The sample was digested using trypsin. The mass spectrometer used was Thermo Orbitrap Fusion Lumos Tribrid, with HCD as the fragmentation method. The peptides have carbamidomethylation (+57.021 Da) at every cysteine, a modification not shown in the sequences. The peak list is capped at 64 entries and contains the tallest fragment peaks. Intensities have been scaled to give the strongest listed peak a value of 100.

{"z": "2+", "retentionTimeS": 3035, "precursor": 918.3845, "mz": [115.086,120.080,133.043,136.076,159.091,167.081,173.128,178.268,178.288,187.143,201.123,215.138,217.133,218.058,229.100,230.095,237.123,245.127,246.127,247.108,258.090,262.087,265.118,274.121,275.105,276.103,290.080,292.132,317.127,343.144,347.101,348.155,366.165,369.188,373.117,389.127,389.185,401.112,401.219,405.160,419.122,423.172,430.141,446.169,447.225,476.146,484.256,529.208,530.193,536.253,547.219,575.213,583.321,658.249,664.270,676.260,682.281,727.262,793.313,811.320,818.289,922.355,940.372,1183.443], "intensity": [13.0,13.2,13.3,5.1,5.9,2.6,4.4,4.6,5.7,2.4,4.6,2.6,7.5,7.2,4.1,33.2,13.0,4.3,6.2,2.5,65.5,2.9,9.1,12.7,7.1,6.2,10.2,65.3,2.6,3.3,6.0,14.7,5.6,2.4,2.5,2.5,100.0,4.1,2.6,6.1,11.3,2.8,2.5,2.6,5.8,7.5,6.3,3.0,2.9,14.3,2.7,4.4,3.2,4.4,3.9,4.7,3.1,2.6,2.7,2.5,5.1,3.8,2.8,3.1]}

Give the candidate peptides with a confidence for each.
1. TYTVGCEECTVFPCL (prob. 99%)

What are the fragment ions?
120.080 (Imm-F) | 133.043 (Imm-C(cam)) | 136.076 (Imm-Y) | 173.128 (internal TV-CO) | 201.123 (internal TV) | 217.133 (internal FP-CO) | 218.058 (internal GC) | 230.095 (internal PC-CO) | 237.123 (a2) | 245.127 (internal FP) | 247.108 (b2-H2O) | 258.090 (internal PC) | 262.087 (internal CT) | 265.118 (b2) | 274.121 (y2-H2O) | 290.080 (internal CE) | 292.132 (y2) | 317.127 (internal VGC) | 347.101 (internal GCE) | 348.155 (b3-H2O) | 366.165 (b3) | 389.185 (y3) | 401.112 (internal CEE-H2O) | 405.160 (internal FPC) | 419.122 (internal CEE) | 446.169 (internal VGCE) | 447.225 (b4-H2O) | 476.146 (internal GCEE) | 536.253 (y4) | 664.270 (b6-H2O) | 682.281 (b6) | 793.313 (b7-H2O) | 811.320 (b7) | 922.355 (b8-H2O) | 940.372 (b8) | 1183.443 (b10-H2O)

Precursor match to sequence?
Calculated m/z 918.3861 implies an error of -1.7 ppm.